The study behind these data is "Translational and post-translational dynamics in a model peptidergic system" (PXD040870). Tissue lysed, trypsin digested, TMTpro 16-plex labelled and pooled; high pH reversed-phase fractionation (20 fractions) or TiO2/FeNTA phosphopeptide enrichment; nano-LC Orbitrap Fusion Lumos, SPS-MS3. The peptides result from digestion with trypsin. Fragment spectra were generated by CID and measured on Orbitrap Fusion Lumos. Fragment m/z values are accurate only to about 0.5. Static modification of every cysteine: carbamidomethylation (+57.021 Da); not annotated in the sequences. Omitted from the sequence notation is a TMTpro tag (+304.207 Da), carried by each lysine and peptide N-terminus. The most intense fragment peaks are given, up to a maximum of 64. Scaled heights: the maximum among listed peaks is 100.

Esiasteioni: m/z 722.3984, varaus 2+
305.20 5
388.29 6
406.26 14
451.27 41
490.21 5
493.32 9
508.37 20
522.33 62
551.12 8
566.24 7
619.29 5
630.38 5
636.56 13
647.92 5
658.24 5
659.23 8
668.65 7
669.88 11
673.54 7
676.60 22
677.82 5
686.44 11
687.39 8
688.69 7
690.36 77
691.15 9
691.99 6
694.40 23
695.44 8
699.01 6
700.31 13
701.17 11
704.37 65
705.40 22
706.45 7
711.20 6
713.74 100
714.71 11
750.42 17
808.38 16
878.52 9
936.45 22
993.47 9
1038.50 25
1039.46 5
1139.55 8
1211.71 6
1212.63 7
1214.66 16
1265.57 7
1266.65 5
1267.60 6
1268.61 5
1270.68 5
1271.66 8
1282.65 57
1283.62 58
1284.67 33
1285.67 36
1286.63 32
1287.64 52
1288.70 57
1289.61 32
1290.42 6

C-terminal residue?
Lysine, symbol K.

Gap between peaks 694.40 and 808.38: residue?
With a residue mass of 114.04, asparagine (N) matches the gap of 113.98.

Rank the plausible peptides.
1) TCQNQGK - secure, 99%

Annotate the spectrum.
[(713.74, "parent-H2O^2"), (451.27, "y1"), (1038.50, "y6"), (694.40, "b3"), (936.45, "b5"), (508.37, "y2"), (750.42, "y4"), (808.38, "b4"), (406.26, "b1"), (636.56, "y3"), (993.47, "b6"), (878.52, "y5"), (695.44, "b3 iso1"), (566.24, "b2"), (1039.46, "y6 iso1"), (619.29, "y3-NH3")]

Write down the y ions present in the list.
y1, y2, y3, y4, y5 and y6.

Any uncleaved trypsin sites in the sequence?
No, none.

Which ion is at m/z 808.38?
m/z 808.38 is assigned as b4, that is, the first 4 residues (TCQN), charge 1+.

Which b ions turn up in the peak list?
b1, b2, b3, b4, b5 and b6.